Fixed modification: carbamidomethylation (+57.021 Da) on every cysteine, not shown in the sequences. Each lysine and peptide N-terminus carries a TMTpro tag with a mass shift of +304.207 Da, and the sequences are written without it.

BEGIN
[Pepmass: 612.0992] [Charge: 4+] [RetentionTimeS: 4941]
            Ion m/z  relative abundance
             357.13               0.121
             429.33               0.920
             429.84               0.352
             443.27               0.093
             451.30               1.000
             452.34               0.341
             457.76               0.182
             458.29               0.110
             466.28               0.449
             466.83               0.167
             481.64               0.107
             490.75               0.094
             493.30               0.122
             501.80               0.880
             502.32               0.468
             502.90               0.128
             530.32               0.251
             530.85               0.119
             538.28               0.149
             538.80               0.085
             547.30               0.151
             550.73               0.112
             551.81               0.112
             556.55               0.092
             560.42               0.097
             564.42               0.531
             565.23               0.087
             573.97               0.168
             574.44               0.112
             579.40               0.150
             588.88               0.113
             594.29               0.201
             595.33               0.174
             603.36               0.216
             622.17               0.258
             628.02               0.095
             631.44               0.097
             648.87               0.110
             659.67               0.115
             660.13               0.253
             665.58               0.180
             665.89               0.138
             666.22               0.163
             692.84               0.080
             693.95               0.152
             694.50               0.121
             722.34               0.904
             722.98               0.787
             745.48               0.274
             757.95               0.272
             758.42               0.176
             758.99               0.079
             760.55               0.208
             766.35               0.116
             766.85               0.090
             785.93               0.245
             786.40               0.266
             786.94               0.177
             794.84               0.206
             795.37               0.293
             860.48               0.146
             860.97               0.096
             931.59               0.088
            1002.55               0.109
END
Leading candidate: AALANWAGGTQDAGPPVLK [high]
PTMs: only the fixed ones
Elemental formula: C98[13C]14H179N25[15N]4O31
Theoretical neutral mass: 2444.3673 Da
Explained intensity: 36%
Backbone bonds with an ion: 12 of 18
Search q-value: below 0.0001
Protein match: Transcriptional regulator, PadR family (KY5_0933, A0A291Q2H7)
Protein positions: 98-116
Species: Streptomyces formicae
Measured neutral mass: 2444.368 Da
Fragment assignments: y1 (451.30) | y2 (564.42) | y4 (760.55) | y10(2+) (665.58) | y11(2+) (693.95) | y12(2+) (722.34) | b3 (560.42) | b4 (631.44) | b5 (745.48) | b6 (931.59) | b7 (1002.55) | b13(2+) (766.35) | b14(2+) (794.84) | b2-H2O or y5(2+) (429.33) | y1+i (452.34) | y2+i (565.23)

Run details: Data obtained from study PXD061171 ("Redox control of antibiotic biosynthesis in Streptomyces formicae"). Organism(s): Streptomyces formicae. Protease: trypsin. MS instrument: Orbitrap Eclipse | fragmentation: CID. Expect fragment mass errors of up to 0.5 m/z.